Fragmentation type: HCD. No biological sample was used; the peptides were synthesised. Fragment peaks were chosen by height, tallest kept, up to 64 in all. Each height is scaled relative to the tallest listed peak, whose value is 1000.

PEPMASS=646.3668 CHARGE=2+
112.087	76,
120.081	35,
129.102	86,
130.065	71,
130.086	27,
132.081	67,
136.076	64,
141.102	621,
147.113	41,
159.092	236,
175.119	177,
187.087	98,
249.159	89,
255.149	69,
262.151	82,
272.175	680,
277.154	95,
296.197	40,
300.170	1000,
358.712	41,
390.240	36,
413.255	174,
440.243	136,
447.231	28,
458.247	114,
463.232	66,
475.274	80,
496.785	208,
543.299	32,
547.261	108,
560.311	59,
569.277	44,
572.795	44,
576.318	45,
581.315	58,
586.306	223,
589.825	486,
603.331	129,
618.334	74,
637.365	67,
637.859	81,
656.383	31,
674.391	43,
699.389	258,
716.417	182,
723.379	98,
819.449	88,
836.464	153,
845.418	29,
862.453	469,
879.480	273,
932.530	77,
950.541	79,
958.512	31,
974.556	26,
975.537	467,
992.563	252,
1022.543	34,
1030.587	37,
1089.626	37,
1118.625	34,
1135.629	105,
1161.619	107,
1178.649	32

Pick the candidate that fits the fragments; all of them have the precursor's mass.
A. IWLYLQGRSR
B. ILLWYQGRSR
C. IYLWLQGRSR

A: IWLYLQGRSR. b and y ions that find a matching peak: 16 for A, 7 for B and 12 for C.

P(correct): 0.99
Annotated peaks: 175.12: y1+, 262.15: y2+, 475.27: y4+, 603.33: y5+, 716.42: y6+, 358.71: y6++, 879.48: y7+, 440.24: y7++, 992.56: y8+, 496.79: y8++, 1178.65: y9+, 589.83: y9++, 300.17: b2+, 413.26: b3+, 576.32: b4+, 1030.59: b8+, 458.25: y4-NH3+, 586.31: y5-NH3+, 699.39: y6-NH3+, 862.45: y7-NH3+, 974.56: y8-H2O+, 975.54: y8-NH3+, 1161.62: y9-NH3+, 581.32: y9-NH3++, 272.18: a2+, 637.37: precursor-H2O++, 637.86: precursor-NH3++, 249.16: int. LY-CO, 277.15: int. LY, 390.24: int. LYL, 463.23: int. WLY, 112.09: immonium R-NH3, 136.08: immonium Y, 159.09: immonium W